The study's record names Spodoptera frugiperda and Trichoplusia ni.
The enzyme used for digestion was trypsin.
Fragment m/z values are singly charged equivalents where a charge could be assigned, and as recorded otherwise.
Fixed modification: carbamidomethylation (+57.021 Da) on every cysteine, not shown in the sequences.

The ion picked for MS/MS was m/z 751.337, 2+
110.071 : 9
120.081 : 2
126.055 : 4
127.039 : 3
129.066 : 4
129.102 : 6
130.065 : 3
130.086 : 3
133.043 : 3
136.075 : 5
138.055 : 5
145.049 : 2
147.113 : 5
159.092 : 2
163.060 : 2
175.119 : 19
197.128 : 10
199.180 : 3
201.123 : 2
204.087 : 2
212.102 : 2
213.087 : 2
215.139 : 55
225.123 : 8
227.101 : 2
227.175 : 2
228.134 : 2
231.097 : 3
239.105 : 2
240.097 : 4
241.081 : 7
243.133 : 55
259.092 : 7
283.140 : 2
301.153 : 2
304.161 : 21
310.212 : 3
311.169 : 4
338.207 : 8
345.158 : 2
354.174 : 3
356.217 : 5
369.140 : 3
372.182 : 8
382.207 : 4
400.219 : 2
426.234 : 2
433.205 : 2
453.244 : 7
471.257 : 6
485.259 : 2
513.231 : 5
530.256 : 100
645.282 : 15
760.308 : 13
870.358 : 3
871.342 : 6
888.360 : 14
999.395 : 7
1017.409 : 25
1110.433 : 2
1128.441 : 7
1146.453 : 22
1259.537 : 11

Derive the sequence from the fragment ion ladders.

The neutral mass of the precursor (m/z 751.337, 2+) is 1500.659 Da.

From the C-terminus, the y series, with water plus one proton (19.018) as its origin:
y1 175.119: +156.101 = R
y2 304.161: +129.042 = E
y3 433.205: +129.044 = E
y4 530.256: +97.051 = P
y5 645.282: +115.026 = D
y6 760.308: +115.026 = D
y7 888.360: +128.052 = Q
y8 1017.409: +129.049 = E
y9 1146.453: +129.044 = E
y10 1259.537: +113.084 = L/I
Whole peptide (MH+) minus the last y ion: 242.13 = possibly E + L/I, or K + N (order not shown)

Here is the b series, read from the N-terminus and starting from a proton (1.007):
b2 243.133: +242.126 = possibly E + L/I, or K + N (order not shown)
b3 356.217: +113.084 = L/I
b4 485.259: +129.042 = E

Partial sequence: [242.126]LEEQDDPEER. L stands for leucine or isoleucine, which have the same mass.

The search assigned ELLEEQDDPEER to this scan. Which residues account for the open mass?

- EL: calculated 242.127, observed 242.126
Its calculated mass is 1500.658 Da, and the precursor gives 1500.659.

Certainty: secure, 99%
Matched peaks:
175.119: y1
199.180: LL-CO internal
213.087: DP internal
215.139: a2
225.123: b2-H2O
227.101: PE internal
227.175: LL internal
231.097: EE-CO internal
241.081: EE-H2O internal
243.133: b2
259.092: EE internal
304.161: y2
338.207: b3-H2O
356.217: b3
433.205: y3
485.259: b4
513.231: y4-NH3
530.256: y4
645.282: y5
760.308: y6
870.358: y7-H2O
871.342: y7-NH3
888.360: y7
999.395: y8-H2O
1017.409: y8
1128.441: y9-H2O
1146.453: y9
1259.537: y10